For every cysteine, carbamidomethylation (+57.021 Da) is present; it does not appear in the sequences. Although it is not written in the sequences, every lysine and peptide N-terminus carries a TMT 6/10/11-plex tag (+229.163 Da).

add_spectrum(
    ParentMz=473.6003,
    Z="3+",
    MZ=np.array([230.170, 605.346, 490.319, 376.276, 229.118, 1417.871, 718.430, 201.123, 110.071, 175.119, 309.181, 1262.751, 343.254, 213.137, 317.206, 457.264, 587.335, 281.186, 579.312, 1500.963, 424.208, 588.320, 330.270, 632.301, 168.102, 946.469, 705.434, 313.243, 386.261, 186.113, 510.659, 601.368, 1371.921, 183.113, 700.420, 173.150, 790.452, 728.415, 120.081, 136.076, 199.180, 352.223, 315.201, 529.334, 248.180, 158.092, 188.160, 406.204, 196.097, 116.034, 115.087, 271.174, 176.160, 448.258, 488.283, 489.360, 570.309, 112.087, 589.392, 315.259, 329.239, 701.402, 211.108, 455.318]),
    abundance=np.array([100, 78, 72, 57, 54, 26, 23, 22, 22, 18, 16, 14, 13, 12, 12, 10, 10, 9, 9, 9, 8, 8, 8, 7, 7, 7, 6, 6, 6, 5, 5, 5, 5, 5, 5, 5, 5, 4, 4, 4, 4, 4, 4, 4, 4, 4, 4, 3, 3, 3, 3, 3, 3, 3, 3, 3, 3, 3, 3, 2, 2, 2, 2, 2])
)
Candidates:
- LFVTPPEGSSR (confidence 80%)
- ILDENDNK (confidence 10%)
Precursor neutral mass: 1417.779 Da
Fragment assignments under the best match:
- immonium R-NH3, 112.087
- immonium F, 120.081
- y1-NH3, 158.092
- y1, 175.119
- tag ion, 230.170
- a1, 315.259
- b1, 343.254
- y4, 406.204
- b2, 490.319
- b3, 589.392
- y6, 632.301

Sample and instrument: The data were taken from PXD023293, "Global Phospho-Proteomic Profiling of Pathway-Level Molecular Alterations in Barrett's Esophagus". Source species: Homo sapiens. Sample conditions: material: esophageal biopsy; multiplexed: Barrett's esophagus, paired adjacent normal and non-Barrett's control biopsies. Digestion protease: trypsin. Mass spectrometer used: Q Exactive HF-X. Multiply charged fragments may be listed at their singly charged m/z, since the data were charge-deconvoluted.